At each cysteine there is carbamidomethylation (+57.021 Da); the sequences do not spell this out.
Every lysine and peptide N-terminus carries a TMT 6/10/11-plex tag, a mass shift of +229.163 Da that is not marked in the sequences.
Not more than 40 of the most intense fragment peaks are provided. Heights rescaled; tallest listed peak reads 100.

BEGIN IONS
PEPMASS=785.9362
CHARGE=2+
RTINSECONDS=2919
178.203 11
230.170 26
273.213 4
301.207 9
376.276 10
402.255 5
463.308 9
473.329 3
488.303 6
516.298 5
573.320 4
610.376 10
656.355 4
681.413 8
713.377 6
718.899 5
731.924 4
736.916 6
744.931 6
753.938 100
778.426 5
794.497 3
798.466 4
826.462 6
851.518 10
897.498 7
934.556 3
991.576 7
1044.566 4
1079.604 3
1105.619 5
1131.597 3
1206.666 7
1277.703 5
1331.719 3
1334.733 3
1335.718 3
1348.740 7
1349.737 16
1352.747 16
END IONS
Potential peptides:
* ATNGM[Oxidation]GLAFSK | confident, 99%
Chemical formula: C63[13C]8H117N15[15N]2O20S
Calculated mass: 1569.8591 Da
Precursor error: -0.8 ppm
Explained intensity: 73%
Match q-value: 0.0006
Order not fixed by the main ion series: none
Interpreted peaks: y1 376.276, y2 463.308, y3 610.376, y4 681.413, y5 794.497, y6 851.518, b1 301.207, b2 402.255, b3 516.298, b4 573.320, y7-CH4SO 934.556, y8-CH4SO 991.576, y9-CH4SO 1105.619, y10-CH4SO 1206.666, b5-CH4SO 656.355, b6-CH4SO 713.377, b7-CH4SO 826.462, b8-CH4SO 897.498, b9-CH4SO 1044.566, b10-CH4SO 1131.597, a1 273.213, a3 488.303, precursor-CH4SO++ 753.938, tag ion 230.170

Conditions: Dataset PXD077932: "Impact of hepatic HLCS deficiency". Material from Mus musculus was analysed. The protease used was trypsin. Tandem mass spectra were obtained on Orbitrap Fusion Lumos by means of HCD fragmentation.